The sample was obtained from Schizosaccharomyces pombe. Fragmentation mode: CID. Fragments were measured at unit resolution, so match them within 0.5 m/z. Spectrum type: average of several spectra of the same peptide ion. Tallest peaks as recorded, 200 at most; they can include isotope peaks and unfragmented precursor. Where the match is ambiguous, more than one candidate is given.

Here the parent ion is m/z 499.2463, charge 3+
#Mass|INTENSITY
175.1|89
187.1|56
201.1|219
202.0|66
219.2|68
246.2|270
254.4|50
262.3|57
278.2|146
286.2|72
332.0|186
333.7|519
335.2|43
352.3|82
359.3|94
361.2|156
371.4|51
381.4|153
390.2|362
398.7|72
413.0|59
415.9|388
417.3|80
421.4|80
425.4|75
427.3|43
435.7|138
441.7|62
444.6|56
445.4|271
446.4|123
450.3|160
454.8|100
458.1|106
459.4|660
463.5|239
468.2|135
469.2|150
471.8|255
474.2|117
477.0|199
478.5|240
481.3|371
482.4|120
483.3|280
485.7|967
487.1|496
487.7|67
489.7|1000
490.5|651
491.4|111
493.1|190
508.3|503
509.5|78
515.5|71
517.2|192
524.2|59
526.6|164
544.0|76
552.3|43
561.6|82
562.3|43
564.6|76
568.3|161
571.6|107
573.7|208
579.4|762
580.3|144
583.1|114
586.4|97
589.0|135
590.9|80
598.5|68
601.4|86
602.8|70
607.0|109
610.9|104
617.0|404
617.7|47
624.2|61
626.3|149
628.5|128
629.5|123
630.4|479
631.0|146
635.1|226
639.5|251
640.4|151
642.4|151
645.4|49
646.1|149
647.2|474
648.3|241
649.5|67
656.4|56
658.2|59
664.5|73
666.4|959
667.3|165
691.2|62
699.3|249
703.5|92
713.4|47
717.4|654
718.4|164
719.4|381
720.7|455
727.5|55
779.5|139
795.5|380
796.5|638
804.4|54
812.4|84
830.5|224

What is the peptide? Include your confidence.
AM(+15.99)ILGSGALSAM(+15.99)DAR (very high, 99%)

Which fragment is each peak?
ion	m/z
y2	246.2
y3	361.2
y4	508.3
y5	579.4
y6	666.4
y6²⁺	333.7
y7	779.5
y7²⁺	390.2
y11²⁺	526.6
y12²⁺	583.1
y13²⁺	639.5
b2	219.2
b8	717.4
b8²⁺	359.3
b9	830.5
b9²⁺	415.9
b10²⁺	459.4
y5-NH3	562.3
b4-H2O	427.3
b13-H2O²⁺	617.0
b4 or y9-H2O²⁺	445.4
y5 iso1	580.3
y6 iso1	667.3
b8 iso1	718.4